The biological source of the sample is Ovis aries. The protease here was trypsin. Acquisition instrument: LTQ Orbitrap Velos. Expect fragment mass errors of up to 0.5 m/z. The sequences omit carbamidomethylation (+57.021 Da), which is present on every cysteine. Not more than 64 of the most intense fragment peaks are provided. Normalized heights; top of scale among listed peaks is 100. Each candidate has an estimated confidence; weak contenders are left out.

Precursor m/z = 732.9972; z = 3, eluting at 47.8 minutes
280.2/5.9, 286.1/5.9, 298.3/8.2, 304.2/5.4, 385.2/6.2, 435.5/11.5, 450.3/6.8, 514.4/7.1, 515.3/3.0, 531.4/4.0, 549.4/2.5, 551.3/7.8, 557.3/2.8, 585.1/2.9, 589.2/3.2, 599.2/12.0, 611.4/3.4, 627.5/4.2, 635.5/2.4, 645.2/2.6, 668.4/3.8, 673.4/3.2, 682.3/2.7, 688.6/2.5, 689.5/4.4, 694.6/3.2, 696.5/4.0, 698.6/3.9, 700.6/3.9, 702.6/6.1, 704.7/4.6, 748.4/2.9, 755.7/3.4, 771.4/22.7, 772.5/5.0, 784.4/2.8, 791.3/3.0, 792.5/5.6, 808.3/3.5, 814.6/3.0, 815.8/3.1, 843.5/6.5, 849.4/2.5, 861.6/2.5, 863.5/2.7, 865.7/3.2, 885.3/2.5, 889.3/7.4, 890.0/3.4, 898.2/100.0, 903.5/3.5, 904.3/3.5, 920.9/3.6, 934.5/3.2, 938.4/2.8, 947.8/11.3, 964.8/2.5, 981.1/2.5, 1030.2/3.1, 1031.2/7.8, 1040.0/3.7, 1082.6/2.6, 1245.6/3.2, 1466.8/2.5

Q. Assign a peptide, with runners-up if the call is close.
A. E[+14.0157]CVPNSNERYYGYTGAFR [highly likely, 90%]

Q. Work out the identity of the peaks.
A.
  286.1 b2-H2O
  385.2 b3-H2O
  450.3 y4
  549.4 y9(2+)
  551.3 y5
  599.2 y15(3+)
  627.5 y10(2+)
  771.4 y7
  772.5 y7 iso1
  792.5 y13(2+)
  849.4 y14(2+)
  898.2 y15(2+)
  934.5 y8
  947.8 y16(2+)

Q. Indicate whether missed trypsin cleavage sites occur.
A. Number missed: 1, directly after R9.

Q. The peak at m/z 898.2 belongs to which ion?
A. Ion: y15(2+). m/z: 898.2. Corresponds to the last 15 residues (PNSNERYYGYTGAFR), charge 2+.

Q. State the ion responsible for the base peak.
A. The ion at m/z 898.2 is y15(2+), corresponding to the last 15 residues (PNSNERYYGYTGAFR), charge 2+.

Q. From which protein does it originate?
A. Serotransferrin (TF, Q29443, Bos taurus), residues 531 to 548; the same sequence is also encoded elsewhere (other genes: 3).